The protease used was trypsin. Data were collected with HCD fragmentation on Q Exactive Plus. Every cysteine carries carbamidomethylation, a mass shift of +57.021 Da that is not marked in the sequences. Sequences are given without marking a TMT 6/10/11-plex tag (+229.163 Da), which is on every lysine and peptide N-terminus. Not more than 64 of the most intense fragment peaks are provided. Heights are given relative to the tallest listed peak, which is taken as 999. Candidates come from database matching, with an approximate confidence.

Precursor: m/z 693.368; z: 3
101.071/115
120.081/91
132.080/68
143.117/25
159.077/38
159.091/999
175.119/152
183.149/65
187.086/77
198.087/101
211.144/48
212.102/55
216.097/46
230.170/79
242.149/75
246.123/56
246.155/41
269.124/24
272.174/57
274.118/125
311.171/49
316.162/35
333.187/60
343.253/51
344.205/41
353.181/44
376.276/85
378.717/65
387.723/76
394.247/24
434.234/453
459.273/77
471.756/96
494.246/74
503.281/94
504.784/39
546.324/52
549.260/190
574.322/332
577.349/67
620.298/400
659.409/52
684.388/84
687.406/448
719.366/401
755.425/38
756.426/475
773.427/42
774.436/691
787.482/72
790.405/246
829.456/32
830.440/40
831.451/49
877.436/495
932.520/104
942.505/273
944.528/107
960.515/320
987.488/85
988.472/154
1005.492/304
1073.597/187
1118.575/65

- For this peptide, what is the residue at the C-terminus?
  Residue: arginine (R).

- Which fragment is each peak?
  175.119: y1 +R, 246.155: y2 +A, 333.187: y3 +S, 434.234: y4 +T, 549.260: y5 +D, 620.298: y6 +A, 719.366: y7 +V, 790.405: y8 +A, 877.436: y9 +S, 1005.492: y10 +Q, 1118.575: y11 +I, 343.253: b1 +I, 503.281: b2 +C, 574.322: b3 +A, 687.406: b4 +I, 774.436: b5 +S, 960.515: b6 +W, 1073.597: b7 +I, 316.162: y3-NH3, 987.488: y10-H2O, 988.472: y10-NH3, 494.246: y10-H2O++, 756.426: b5-H2O, 942.505: b6-H2O, 546.324: a3, 659.409: a4, 932.520: a6, 159.077: internal SA, 198.087: internal QS-H2O, 216.097: internal QS, 242.149: internal IQ, 246.123: internal SW-CO, 274.118: internal SW, 101.071: imm Q, 159.091: imm W, 230.170: tag ion

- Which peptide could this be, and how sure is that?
  ICAISWIQSAVADTSAR
Match confidence: 0.99

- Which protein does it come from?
  PKHD-type hydroxylase (EKJ_25950, A0A3T1CLN1), residues 170 to 186 (shared; other genes: 1).

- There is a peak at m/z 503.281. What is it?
  The signal at m/z 503.281 corresponds to b2, namely the first 2 residues (IC), charge 1+.

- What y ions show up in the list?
  y1, y2, y3, y4, y5, y6, y7, y8, y9, y10 and y11.

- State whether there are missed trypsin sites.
  Missed sites: 0.